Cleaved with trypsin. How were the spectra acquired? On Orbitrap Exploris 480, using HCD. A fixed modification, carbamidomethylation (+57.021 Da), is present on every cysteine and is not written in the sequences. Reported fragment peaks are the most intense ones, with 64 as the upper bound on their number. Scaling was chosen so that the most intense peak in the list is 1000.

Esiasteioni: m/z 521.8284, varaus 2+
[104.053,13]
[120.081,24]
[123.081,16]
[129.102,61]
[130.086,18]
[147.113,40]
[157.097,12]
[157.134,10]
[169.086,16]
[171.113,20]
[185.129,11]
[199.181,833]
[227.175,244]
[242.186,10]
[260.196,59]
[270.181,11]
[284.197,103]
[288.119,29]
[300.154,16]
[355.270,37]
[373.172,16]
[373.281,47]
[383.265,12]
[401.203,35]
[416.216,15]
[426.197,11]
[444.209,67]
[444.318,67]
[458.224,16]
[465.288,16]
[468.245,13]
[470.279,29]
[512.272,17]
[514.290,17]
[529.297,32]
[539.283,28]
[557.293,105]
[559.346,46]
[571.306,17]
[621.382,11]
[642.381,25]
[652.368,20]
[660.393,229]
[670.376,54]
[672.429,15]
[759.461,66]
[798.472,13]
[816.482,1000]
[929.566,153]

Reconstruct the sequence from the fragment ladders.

With m/z 521.8284 and charge 2+, the precursor has a neutral mass of 1041.642 Da.

With water plus a proton (19.018) as the starting point, the y ladder from the C-terminus reads:
y1 147.113: +128.095 = K
y2 260.196: +113.083 = L/I
y3 373.281: +113.085 = L/I
y4 444.318: +71.037 = A
y5 559.346: +115.028 = D
y6 660.393: +101.047 = T
y7 759.461: +99.068 = V
y8 816.482: +57.021 = G
y9 929.566: +113.084 = L/I
Interval from the last y ion to the full peptide (MH+): 113.08 = L/I

b ladder (N-terminus first), start = proton (1.007):
b2 227.175: +226.168 = a gap consistent with L/I + L/I
b3 284.197: +57.022 = G
b4 383.265: +99.068 = V
b? 670.376: +287.111 = a mass that would fit T + W
Remainder from the last b ion to MH+ minus water: 354.26 = a gap of unknown composition

Result: LLGVTDALLK, 1041.643 Da (calculated). The steps do not tell L from I, so the letters chosen there are not shown by the ladders.

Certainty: near certain, 99%
Assignments:
mz,ion
816.482,y8
199.181,a2
227.175,b2
660.393,y6
929.566,y9
284.197,b3
444.318,y4
759.461,y7
129.102,y1-H2O
260.196,y2
670.376,b7
373.281,y3
559.346,y5
147.113,y1
355.270,y3-H2O
401.203,int TDAL
288.119,int TDA
642.381,y6-H2O
171.113,int LG
652.368,b7-H2O
130.086,y1-NH3
465.288,y9 2+
300.154,int DAL
373.172,int GVTD
798.472,y8-H2O
157.097,int GV
383.265,b4
185.129,int AL
270.181,int LGV
242.186,y2-H2O
157.134,int AL-CO